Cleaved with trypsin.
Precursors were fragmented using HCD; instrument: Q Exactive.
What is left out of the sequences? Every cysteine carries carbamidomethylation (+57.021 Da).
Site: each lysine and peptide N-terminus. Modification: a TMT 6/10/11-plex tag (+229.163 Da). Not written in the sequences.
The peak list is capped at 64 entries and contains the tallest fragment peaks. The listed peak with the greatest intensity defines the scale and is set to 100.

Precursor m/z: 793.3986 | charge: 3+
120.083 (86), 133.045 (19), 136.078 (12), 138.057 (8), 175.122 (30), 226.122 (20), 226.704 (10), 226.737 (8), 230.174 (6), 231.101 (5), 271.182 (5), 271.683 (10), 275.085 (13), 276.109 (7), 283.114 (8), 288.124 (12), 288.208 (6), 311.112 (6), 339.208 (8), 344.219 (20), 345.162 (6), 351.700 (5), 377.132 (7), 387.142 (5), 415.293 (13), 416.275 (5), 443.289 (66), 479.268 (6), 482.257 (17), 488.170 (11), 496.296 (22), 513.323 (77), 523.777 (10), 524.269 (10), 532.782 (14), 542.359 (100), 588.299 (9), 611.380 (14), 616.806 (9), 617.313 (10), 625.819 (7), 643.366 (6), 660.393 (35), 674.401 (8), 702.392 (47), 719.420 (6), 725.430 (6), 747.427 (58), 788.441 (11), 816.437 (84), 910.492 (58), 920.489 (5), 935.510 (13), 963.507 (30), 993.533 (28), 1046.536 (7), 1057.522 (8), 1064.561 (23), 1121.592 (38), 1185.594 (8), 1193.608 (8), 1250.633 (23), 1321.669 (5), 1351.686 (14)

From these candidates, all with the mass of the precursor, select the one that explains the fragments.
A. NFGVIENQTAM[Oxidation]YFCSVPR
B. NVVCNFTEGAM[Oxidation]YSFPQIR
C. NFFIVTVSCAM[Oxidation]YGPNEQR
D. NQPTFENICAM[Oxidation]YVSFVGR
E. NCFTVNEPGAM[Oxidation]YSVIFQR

Chosen: B (NVVCNFTEGAM[Oxidation]YSFPQIR). Matches among the b and y ions: 2 for A, 18 for B, 2 for C, 2 for D and 2 for E.

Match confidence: 99%
Peak labels: 175.122 is y1, 288.208 is y2, 513.323 is y4, 660.393 is y5, 747.427 is y6, 910.492 is y7, 1057.522 is y8, 1185.594 is y10, 344.219 is b1, 443.289 is b2, 542.359 is b3, 702.392 is b4, 816.437 is b5, 963.507 is b6, 1064.561 is b7, 1193.608 is b8, 1250.633 is b9, 1321.669 is b10, 271.182 is y2-17, 496.296 is y4-17, 643.366 is y5-17, 993.533 is y8-64, 1121.592 is y10-64, 1351.686 is y12-64, 415.293 is a2, 674.401 is a4, 788.441 is a5, 935.510 is a6, 226.122 is internal-PQ, 231.101 is internal-TE, 275.085 is internal-CN, 276.109 is internal-GAM[Oxidation], 283.114 is internal-M[Oxidation]Y-28, 288.124 is internal-TEG, 311.112 is internal-M[Oxidation]Y, 339.208 is internal-PQI, 120.083 is imm. F, 133.045 is imm. C(cam), 136.078 is imm. Y, 230.174 is intact tag